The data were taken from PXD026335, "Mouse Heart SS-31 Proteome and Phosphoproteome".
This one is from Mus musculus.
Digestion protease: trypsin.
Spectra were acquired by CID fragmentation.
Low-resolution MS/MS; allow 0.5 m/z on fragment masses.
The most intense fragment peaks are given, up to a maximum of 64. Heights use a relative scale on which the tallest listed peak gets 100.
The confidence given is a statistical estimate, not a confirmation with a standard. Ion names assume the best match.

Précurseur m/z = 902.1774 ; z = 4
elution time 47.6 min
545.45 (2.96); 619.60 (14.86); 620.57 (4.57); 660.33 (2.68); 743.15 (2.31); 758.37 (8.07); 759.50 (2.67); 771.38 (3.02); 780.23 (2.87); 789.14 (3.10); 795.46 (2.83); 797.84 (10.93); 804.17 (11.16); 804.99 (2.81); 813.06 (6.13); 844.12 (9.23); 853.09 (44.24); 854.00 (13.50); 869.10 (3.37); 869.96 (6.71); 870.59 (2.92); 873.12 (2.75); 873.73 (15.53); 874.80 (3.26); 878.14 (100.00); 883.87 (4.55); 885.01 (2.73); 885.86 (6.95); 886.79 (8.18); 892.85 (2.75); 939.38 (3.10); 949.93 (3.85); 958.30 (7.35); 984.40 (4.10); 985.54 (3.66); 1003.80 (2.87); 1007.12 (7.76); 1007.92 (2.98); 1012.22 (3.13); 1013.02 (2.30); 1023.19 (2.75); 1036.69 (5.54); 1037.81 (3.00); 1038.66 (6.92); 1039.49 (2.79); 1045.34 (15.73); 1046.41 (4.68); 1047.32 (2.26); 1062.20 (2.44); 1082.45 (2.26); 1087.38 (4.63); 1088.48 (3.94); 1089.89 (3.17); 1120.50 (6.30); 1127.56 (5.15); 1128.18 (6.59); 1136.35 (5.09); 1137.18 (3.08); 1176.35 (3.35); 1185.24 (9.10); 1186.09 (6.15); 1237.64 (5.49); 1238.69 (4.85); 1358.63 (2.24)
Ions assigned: {"795.46": "y7", "1237.64": "y11", "619.60": "y11²⁺", "1007.12": "y18²⁺", "797.84": "b14²⁺", "1185.24": "b21²⁺", "844.12": "y23-H3PO4³⁺", "1136.35": "b21-H3PO4²⁺", "878.14": "p-H3PO4⁴⁺", "1238.69": "y11 iso1"}
Top candidate: KPTETPPVKETQQEPGEES(ph)PVPSEEHLAPETK
ID confidence: good
Other contenders: -
Modifications: phosphorylation on S19; Molecular formula: C152H242N39O60P; Source protein: Transforming acidic coiled-coil-containing protein 2 (Tacc2, Q9JJG0); Stretches of unproven order: K1-E14, P15-V21, P22-E25, H26-K32